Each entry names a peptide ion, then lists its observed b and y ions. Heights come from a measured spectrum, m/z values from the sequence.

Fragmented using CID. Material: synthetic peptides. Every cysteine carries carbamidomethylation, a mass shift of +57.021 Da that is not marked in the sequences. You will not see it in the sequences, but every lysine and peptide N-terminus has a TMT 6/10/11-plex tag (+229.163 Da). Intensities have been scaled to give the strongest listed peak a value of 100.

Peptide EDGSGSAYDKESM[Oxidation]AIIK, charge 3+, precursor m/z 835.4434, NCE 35
376.28 33 y1
474.24 50 b2
489.36 17 y2
697.43 100 y8^2+
799.39 50 b11^2+
842.91 17 b12^2+
907.55 17 y6
1008.49 33 b15^2+
1016.05 67 y15^2+
1065.03 33 b16^2+
1111.47 83 b9

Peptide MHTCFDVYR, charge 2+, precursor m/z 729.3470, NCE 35
338.18 3 y2
361.21 17 b1
380.18 1 b4^2+
430.19 1 y6^2+
437.25 83 y3
480.72 2 y7^2+
498.27 9 b2
511.23 37 b6^2+
549.25 9 y8^2+
552.28 9 y4
560.76 14 b7^2+
599.32 22 b3
642.29 12 b8^2+
699.35 22 y5
759.35 3 b4
859.38 14 y6
906.42 8 b5
960.42 24 y7
1021.44 100 b6
1097.48 40 y8
1120.51 13 b7
1283.58 11 b8

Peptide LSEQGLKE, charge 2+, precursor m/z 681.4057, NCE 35
343.25 20 b1
402.24 3 y5^2+
430.29 12 b2
505.32 18 y2
510.28 3 y7^2+
559.33 33 b3
607.88 100 b7^2+
618.40 15 y3
675.42 17 y4
687.39 6 b4
744.41 8 b5
803.48 19 y5
857.49 14 b6
932.53 12 y6
1019.56 46 y7

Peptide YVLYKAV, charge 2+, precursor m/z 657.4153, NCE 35
393.23 40 b1
492.30 42 b2
546.38 22 y3
563.36 100 b5^2+
598.88 58 b6^2+
605.39 30 b3
709.44 37 y4
768.45 15 b4
822.53 50 y5
921.60 46 y6

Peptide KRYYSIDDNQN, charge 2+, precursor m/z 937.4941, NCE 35
578.85 1 b5^2+
587.43 4 b1
635.39 3 b6^2+
644.28 4 y10^2+
692.90 68 b7^2+
718.30 6 y6
743.53 2 b2
750.42 100 b8^2+
805.33 1 y7
807.44 9 b9^2+
871.47 33 b10^2+
906.59 7 b3
1069.66 2 b4
1269.77 1 b6
1384.80 1 b7
1499.83 2 b8

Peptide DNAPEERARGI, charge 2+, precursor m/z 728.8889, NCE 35
345.20 11 b1
351.21 1 y6^2+
416.26 3 y4
459.24 6 b2
464.25 2 y8^2+
499.77 14 y9^2+
530.28 9 b3
556.78 100 b8^2+
572.36 12 y5
627.33 2 b4
634.83 18 b9^2+
663.34 25 b10^2+
701.41 16 y6
756.37 18 b5
885.42 13 b6
927.50 7 y8
998.54 3 y9
1041.52 2 b7
1112.55 12 b8

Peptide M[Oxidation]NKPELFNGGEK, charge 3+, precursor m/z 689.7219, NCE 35
376.28 50 y1
505.32 100 y2
537.80 50 b5^2+
562.34 100 y3
594.35 50 b6^2+
619.36 50 y4
667.88 100 b7^2+
724.90 50 b8^2+
733.40 50 y5
846.45 50 b11^2+
880.47 50 y6

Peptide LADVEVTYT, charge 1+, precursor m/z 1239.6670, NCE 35
414.29 2 b2
529.32 22 b3
628.39 10 b4
757.43 37 b5
856.50 36 b6
957.55 27 b7
1120.61 100 b8

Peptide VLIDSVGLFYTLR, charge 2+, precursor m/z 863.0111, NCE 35
329.24 22 b1
389.25 3 y3
442.32 32 b2
484.78 1 y8^2+
528.30 1 y9^2+
552.31 5 y4
555.41 17 b3
670.43 79 b4
699.38 9 y5
757.47 21 b5
812.47 12 y6
869.49 12 y7
913.56 17 b7
968.56 8 y8
1026.64 17 b8
1055.59 100 y9
1170.62 34 y10
1173.71 13 b9
1283.70 28 y11
1336.77 5 b10
1396.78 27 y12
1437.82 5 b11
1550.90 5 b12

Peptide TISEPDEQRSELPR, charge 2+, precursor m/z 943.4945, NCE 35
272.17 1 y2
331.22 7 b1
385.26 21 y3
443.25 1 y7^2+
444.30 9 b2
507.77 4 y8^2+
514.30 3 y4
531.33 14 b3
601.33 12 y5
613.81 13 y10^2+
643.33 6 b9^2+
660.38 62 b4
678.33 1 y11^2+
721.85 4 y12^2+
751.37 8 b11^2+
757.43 5 y6
778.39 3 y13^2+
807.91 18 b12^2+
856.44 20 b13^2+
872.46 100 b6
885.49 31 y7
1001.50 28 b7
1014.53 65 y8
1129.56 4 y9
1226.61 34 y10
1285.66 6 b9
1355.66 2 y11
1372.69 2 b10
1442.69 2 y12
1501.73 24 b11
1555.77 3 y13
1614.82 5 b12
1711.87 6 b13

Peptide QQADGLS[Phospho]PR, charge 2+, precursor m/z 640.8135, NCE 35
272.17 82 y2
358.23 6 b1
398.17 1 y7^2+
439.17 5 y3
486.29 3 b2
552.25 3 y4
557.32 7 b3
609.28 68 y5
672.35 100 b4
724.30 2 y6
729.37 3 b5
795.34 4 y7
842.46 8 b6
1009.46 3 b7
1106.51 5 b8